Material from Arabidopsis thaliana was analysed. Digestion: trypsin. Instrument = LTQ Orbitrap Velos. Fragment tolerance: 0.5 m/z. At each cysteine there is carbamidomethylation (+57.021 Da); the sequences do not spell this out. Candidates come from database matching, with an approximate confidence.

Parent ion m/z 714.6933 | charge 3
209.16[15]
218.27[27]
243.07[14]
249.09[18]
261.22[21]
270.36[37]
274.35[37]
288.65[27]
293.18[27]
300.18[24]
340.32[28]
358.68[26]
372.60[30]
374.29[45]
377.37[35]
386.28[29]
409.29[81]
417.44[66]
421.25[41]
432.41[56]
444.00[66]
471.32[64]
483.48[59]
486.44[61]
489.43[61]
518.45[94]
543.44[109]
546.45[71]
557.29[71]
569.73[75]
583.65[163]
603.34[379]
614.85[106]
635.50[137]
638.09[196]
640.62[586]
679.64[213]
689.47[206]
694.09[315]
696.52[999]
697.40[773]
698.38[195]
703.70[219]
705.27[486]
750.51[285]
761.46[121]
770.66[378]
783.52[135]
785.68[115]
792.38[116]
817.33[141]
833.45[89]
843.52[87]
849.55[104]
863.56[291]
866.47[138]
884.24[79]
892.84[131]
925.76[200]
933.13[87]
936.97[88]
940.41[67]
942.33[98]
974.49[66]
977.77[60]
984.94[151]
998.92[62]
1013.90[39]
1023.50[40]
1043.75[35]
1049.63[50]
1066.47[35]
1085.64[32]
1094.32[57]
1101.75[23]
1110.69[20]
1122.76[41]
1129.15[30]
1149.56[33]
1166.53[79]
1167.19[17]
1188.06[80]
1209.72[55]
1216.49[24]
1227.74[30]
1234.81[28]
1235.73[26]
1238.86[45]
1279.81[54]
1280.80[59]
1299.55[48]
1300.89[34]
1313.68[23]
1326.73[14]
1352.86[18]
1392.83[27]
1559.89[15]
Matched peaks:
417.44 → y3
546.45 → y4
603.34 → y5
750.51 → y6
863.56 → y7
432.41 → y7 2+
892.84 → y15 2+
518.45 → b9 2+
1166.53 → b10
583.65 → b10 2+
1279.81 → b11
640.62 → b11 2+
1392.83 → b12
770.66 → b13 2+
984.94 → b17 2+
638.09 → y11-H2O 2+
833.45 → b7-NH3
761.46 → b13-H2O 2+
696.52 → b6-NH3 or b12 2+
Best hit: NDEQILHNAMILFGEIER
Confidence in the match: 99%
PTMs: none; Calculated mass: 2141.0575 Da; Error: +0.2 ppm; Bonds covered: 9 of 17; Residues whose order the peaks leave open: N1-E3, Q4-A9, I16-E17